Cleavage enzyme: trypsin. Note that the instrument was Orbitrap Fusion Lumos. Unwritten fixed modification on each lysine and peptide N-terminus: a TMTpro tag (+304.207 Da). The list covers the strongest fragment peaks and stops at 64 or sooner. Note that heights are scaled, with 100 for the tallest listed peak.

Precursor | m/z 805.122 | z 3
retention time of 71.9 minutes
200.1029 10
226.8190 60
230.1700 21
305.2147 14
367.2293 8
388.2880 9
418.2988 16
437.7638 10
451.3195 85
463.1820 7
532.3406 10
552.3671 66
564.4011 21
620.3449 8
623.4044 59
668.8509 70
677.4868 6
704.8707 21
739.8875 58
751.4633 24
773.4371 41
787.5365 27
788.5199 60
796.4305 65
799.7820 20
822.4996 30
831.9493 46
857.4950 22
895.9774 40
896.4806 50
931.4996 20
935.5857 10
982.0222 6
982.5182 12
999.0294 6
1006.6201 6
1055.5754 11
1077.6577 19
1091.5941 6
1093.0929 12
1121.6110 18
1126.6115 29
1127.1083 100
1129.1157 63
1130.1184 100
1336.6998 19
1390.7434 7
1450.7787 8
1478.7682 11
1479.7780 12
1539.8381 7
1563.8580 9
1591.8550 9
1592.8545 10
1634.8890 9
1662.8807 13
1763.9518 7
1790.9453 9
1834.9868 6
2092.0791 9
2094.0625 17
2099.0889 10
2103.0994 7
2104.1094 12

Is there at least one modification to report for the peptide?
None to report.

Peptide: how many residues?
The peptide has 16 residues.

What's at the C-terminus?
K (lysine).

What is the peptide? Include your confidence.
  LNWRPYSDAALAQATK (99%)

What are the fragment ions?
- y1+, 451.3195
- b8++, 668.8509
- y2+, 552.3671
- b11++, 796.4305
- y3+, 623.4044
- b10++, 739.8875
- b13++ iso1, 896.4806
- b12++, 831.9493
- b13++, 895.9774
- y5+, 822.4996
- y4+, 751.4633
- b4-NH3+, 857.4950
- b14++, 931.4996
- y8+, 1077.6577
- b8+, 1336.6998
- b1+, 418.2988
- cleaved tag, 305.2147
- b12+, 1662.8807
- b10+ iso1, 1479.7780
- b15++ iso1, 982.5182
- b10+, 1478.7682
- b2+, 532.3406
- y6+, 935.5857
- b4++, 437.7638
- b11+ iso1, 1592.8545
- internal AQ, 200.1029
- a11+, 1563.8580
- b13+, 1790.9453
- b11+, 1591.8550
- a12+, 1634.8890
- y4-H2O++, 367.2293
- a10+, 1450.7787
- y12+, 1539.8381
- internal PYSD, 463.1820
- b15++, 982.0222
- y7+, 1006.6201

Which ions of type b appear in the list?
b1, b2, b4, b8, b10, b11, b12, b13, b14 and b15.

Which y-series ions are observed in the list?
y1, y2, y3, y4, y5, y6, y7, y8 and y12.